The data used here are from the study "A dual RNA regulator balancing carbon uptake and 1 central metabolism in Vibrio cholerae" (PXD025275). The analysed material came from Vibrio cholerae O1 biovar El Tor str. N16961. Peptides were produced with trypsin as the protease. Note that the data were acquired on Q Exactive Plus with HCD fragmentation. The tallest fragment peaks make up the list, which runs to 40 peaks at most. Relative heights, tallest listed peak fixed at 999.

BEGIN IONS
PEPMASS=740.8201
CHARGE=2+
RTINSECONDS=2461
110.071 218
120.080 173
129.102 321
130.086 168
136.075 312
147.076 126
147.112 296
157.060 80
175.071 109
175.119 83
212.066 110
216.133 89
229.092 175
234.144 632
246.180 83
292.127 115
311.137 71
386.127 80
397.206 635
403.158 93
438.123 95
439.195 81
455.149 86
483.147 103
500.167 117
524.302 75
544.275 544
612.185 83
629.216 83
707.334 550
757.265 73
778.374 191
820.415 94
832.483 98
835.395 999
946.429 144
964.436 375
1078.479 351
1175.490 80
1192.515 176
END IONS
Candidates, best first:
1) SSNNNEGAYFYSK (prob. 0.99)
Molecular formula: C64H89N17O24 | Precursor mass error: -0.7 ppm | Cleavages seen: 11 of 12 | Neutral mass: 1479.626 Da
Ions assigned:
120.080 → imm F
129.102 → y1-H2O
130.086 → y1-NH3
136.075 → imm Y
147.076 → a2
147.112 → y1
157.060 → b2-H2O
175.071 → b2
216.133 → y2-H2O
229.092 → int(NN)
234.144 → y2
292.127 → int(GAY)
311.137 → int(YF)
386.127 → b4-NH3
397.206 → y3
403.158 → b4
439.195 → int(GAYF)
500.167 → b5-NH3
544.275 → y4
629.216 → b6-NH3
707.334 → y5
757.265 → b8-NH3
778.374 → y6
835.395 → y7
946.429 → y8-H2O
964.436 → y8
1078.479 → y9
1175.490 → y10-NH3
1192.515 → y10